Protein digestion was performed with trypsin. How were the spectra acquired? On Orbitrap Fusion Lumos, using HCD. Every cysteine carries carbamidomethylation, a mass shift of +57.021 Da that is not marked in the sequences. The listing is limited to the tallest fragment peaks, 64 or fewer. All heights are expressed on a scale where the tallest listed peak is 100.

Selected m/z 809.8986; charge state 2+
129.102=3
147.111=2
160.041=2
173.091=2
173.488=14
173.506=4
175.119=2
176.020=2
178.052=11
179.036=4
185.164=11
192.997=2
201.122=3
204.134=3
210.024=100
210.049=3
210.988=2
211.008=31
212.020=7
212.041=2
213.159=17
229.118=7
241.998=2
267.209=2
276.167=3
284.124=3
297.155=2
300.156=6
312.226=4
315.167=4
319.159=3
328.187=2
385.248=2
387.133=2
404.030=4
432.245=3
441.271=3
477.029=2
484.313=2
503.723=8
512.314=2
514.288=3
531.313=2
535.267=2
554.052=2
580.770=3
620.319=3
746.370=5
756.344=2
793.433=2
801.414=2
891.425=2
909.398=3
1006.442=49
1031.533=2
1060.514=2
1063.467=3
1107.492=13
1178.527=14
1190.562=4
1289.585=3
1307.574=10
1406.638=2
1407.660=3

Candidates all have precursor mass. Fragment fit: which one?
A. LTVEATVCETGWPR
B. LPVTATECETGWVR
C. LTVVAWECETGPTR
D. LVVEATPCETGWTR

D, that is, LVVEATPCETGWTR.

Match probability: 0.99
Peak annotations:
- 175.12: y1
- 185.16: a2
- 213.16: b2
- 276.17: y2
- 300.16: int(VEA)
- 312.23: b3
- 328.19: int(VVE)
- 387.13: int(PCE)
- 441.27: b4
- 484.31: a5
- 503.72: y8^2+
- 512.31: b5
- 580.77: y10-H2O^2+
- 620.32: y5
- 909.40: y7
- 1006.44: y8
- 1107.49: y9
- 1178.53: y10
- 1307.57: y11
- 1406.64: y12